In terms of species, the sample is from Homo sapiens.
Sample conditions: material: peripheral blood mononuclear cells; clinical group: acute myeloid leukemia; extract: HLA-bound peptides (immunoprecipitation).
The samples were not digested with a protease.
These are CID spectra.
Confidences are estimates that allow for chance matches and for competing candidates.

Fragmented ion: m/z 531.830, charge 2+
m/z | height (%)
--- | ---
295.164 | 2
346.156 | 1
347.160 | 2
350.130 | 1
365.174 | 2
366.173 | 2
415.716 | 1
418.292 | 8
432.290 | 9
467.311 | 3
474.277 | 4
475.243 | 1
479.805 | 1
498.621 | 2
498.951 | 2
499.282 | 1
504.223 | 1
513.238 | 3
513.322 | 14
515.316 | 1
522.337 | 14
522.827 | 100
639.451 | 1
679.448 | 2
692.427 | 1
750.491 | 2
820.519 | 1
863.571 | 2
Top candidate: ELKKVVALY - almost certain
Chemical formula: C51H87N11O13; Calculated mass: 1061.6485 Da; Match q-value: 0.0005; From protein: Tyrosine-protein kinase BTK (BTK, Q06187); Location: 215-223; Protein's organism: Homo sapiens; Measured neutral mass: 1061.645 Da; Residues the ladder does not order: K4-A7, L8-Y9
Annotation: 522.827 = p-H2O²⁺, 432.290 = b(8)-H2O²⁺, 467.311 = y(8)²⁺, 679.448 = b(6)-H2O, 750.491 = b(7)-H2O, 295.164 = y(2), 863.571 = b(8)-H2O, 820.519 = y(7), 692.427 = y(6)